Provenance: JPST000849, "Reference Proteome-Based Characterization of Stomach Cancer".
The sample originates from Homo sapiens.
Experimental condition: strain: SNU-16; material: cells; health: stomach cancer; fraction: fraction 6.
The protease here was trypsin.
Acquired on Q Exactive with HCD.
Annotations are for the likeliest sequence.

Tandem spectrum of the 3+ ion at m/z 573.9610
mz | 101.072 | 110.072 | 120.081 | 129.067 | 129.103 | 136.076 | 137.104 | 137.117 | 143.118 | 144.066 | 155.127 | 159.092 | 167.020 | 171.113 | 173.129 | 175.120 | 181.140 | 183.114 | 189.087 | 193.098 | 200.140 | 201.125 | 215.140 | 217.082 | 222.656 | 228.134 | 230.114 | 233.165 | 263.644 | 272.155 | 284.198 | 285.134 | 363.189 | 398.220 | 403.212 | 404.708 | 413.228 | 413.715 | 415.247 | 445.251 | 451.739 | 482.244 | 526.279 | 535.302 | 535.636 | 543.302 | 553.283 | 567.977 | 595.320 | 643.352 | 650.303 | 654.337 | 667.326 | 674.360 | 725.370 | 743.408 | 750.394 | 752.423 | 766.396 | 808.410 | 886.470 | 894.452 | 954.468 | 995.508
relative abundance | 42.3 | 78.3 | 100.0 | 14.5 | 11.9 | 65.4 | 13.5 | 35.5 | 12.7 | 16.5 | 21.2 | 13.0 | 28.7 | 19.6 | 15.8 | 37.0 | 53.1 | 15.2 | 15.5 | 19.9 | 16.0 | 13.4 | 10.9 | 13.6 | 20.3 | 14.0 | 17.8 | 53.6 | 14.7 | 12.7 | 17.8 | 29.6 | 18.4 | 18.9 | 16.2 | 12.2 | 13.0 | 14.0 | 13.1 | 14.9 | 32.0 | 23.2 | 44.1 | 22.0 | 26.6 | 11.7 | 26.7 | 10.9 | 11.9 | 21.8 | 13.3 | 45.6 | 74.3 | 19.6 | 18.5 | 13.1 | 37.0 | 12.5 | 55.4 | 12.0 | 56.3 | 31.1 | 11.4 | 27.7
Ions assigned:
  181.140 y1 +R[Label:13C(6)]
  482.244 y3 +WD
  553.283 y4 +A
  667.326 y5 +N
  766.396 y6 +V
  894.452 y7 +Q
  995.508 y8 +T
  285.134 b2 +HF
  398.220 b3 +L
  526.279 b4 +Q
  263.644 b4 2+
  654.337 b5 +Q
  725.370 b6 +A
  363.189 b6 2+
  413.715 b7 2+ +T
  954.468 b8 +Q
  650.303 y5-NH3
  808.410 b7-H2O
  404.708 b7-H2O 2+
  200.140 int QV-CO
  228.134 int QV
  230.114 int TQ
  101.072 imm Q
  110.072 imm H
  120.081 imm F
  159.092 imm W
Leading candidate: HFLQQATQVNAWDR[Label:13C(6)]
Probability: 0.99
Modified residues: a heavy SILAC label on R14
Formula: C70[13C]6H112N24O22
Monoisotopic mass: 1718.8584 Da
Bonds covered: 11 of 13
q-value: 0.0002
From protein: Nuclear pore glycoprotein p62 (NUP62, P37198)
Location: 350-363
Order not shown by the fragments: H1-F2, W12-D13